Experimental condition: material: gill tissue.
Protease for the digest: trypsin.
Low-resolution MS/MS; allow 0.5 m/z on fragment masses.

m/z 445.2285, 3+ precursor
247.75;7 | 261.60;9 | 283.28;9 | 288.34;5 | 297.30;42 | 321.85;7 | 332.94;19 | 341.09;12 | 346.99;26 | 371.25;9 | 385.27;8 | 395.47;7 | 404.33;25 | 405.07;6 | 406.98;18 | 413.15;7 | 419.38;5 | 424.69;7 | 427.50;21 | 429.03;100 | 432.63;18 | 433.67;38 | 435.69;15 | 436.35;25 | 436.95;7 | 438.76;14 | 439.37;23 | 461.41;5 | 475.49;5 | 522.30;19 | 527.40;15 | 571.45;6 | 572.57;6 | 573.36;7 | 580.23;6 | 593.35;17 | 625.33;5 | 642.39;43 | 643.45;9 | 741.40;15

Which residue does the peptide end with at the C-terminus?
Lysine, i.e. K.

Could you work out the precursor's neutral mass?
The expression (m/z − 1.00728) × 3 evaluates to 1332.664 Da.

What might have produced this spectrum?
1) WHVVAVDGHDAK	98%

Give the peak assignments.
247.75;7 [?] | 261.60;9 [b4^2+] | 283.28;9 [?] | 288.34;5 [?] | 297.30;42 [b5^2+] | 321.85;7 [y6^2+] | 332.94;19 [?] | 341.09;12 [?] | 346.99;26 [b6^2+] | 371.25;9 [y7^2+] | 385.27;8 [?] | 395.47;7 [?] | 404.33;25 [b7^2+] | 405.07;6 [?] | 406.98;18 [y8^2+] | 413.15;7 [?] | 419.38;5 [?] | 424.69;7 [?] | 427.50;21 [?] | 429.03;100 [?] | 432.63;18 [b8^2+] | 433.67;38 [?] | 435.69;15 [?] | 436.35;25 [?] | 436.95;7 [?] | 438.76;14 [?] | 439.37;23 [parent-18^3+] | 461.41;5 [?] | 475.49;5 [?] | 522.30;19 [b4] | 527.40;15 [y5] | 571.45;6 [?] | 572.57;6 [?] | 573.36;7 [?] | 580.23;6 [?] | 593.35;17 [b5] | 625.33;5 [y6-17] | 642.39;43 [y6] | 643.45;9 [y6 isotope] | 741.40;15 [y7]